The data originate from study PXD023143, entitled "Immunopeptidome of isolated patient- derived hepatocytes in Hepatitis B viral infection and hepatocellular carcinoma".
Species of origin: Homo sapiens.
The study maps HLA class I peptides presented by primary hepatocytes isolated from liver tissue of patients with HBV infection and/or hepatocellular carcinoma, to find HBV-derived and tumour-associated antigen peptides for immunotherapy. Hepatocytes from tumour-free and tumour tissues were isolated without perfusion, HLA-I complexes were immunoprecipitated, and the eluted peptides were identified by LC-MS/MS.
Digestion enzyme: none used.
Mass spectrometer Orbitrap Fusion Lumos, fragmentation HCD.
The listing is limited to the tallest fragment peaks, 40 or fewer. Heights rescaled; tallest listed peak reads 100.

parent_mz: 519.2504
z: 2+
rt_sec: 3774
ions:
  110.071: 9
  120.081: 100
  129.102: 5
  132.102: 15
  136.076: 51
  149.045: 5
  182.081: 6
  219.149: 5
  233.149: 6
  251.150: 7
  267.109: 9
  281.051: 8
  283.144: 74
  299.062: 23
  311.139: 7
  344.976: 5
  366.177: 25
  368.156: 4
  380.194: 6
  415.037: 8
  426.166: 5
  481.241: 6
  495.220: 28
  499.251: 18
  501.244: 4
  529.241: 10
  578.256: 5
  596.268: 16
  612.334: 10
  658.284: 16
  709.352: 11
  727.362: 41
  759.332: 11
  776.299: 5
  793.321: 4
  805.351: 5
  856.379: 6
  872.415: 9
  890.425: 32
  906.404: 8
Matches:
#1 FYDLHETL (99%)
Mass error: -0.3 ppm
Intensity explained: 79%
Bond coverage: 6 of 7
Source protein: E3 ubiquitin-protein ligase TRIM23 (TRIM23, P36406)
Residues: 292-299
Order taken from the database: H5-E6
Matched peaks:
132.102	y1
233.149	y2
499.251	y4
612.334	y5
727.362	y6
890.425	y7
311.139	b2
426.166	b3
805.351	b6
906.404	b7
481.241	y4-H2O
709.352	y6-H2O
872.415	y7-H2O
283.144	a2
251.150	int. LH
267.109	int. HE
366.177	int. DLH
368.156	int. HET
380.194	int. LHE
495.220	int. DLHE
529.241	int. YDLH
110.071	H immonium
120.081	F immonium
136.076	Y immonium